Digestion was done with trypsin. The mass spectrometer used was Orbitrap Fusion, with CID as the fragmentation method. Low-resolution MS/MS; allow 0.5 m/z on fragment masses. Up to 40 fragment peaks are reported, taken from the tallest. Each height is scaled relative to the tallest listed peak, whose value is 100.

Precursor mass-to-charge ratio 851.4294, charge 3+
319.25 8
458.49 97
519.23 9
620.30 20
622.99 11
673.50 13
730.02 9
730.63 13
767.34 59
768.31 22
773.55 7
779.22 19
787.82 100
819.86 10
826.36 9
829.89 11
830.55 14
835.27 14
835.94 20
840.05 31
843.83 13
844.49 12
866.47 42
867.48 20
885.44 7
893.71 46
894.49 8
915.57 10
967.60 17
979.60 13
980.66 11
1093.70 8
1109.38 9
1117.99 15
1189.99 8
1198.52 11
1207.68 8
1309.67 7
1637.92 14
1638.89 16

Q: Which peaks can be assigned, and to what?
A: 319.25 = y(3) +SGR, 519.23 = y(5) +AE, 620.30 = y(6) +T, 767.34 = y(7) +F, 866.47 = y(8) +V, 979.60 = y(9) +L, 1093.70 = y(10) +N, 1207.68 = y(11) +N, 1637.92 = y(16), 819.86 = y(16) 2+, 915.57 = b(6), 458.49 = b(6) 2+, 622.99 = b(10) 2+, 673.50 = b(11) 2+ +T, 730.63 = b(12) 2+ +N, 787.82 = b(13) 2+ +N, 843.83 = b(14) 2+ +L, 893.71 = b(15) 2+ +V, 1117.99 = b(19) 2+, 1189.99 = b(21) 2+ +SG, 885.44 = b(15)-NH3 2+, 768.31 = y(7) isotope, 867.48 = y(8) isotope, 1638.89 = y(16) isotope

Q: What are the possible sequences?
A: [TMT6plex]-MRPVSDGSGQTNNLVFTAESGR
Estimated confidence: very strong